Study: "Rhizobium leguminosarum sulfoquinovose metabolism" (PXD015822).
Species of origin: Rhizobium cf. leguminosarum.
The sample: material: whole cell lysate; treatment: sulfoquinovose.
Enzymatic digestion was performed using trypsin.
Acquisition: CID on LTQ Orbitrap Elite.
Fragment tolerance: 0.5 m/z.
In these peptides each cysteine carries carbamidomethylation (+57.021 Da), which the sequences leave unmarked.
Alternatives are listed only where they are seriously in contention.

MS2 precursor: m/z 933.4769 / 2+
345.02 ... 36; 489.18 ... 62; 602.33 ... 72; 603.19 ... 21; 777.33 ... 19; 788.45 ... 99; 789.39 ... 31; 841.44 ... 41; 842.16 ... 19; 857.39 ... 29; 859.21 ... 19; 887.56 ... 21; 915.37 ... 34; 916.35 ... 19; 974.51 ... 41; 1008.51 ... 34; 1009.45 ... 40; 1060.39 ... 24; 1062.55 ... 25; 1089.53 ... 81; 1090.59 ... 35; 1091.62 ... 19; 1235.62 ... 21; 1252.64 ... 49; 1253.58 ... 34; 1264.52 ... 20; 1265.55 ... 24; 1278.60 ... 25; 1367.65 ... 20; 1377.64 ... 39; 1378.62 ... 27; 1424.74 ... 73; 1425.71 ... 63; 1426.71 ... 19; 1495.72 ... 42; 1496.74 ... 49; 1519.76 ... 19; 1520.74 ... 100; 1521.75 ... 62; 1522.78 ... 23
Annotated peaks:
mz,ion
489.18,y4
602.33,y5
788.45,y7
887.56,y8
974.51,y9
1089.53,y10
1252.64,y11
1367.65,y12
1424.74,y13
1495.72,y14
841.44,y16^2
777.33,b8
1264.52,b13
1377.64,b14
1235.62,y11-NH3
1060.39,b11-H2O
603.19,y5 13C
789.39,y7 13C
1090.59,y10 13C
1253.58,y11 13C
1378.62,b14 13C
1425.71,y13 13C
Interpretation: AIGEAGDYDSVSVILQTK
Est. probability: 0.99
Precursor error: -1.4 ppm; Backbone bonds with an ion: 11 of 17; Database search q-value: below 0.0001; Neutral mass: 1864.939 Da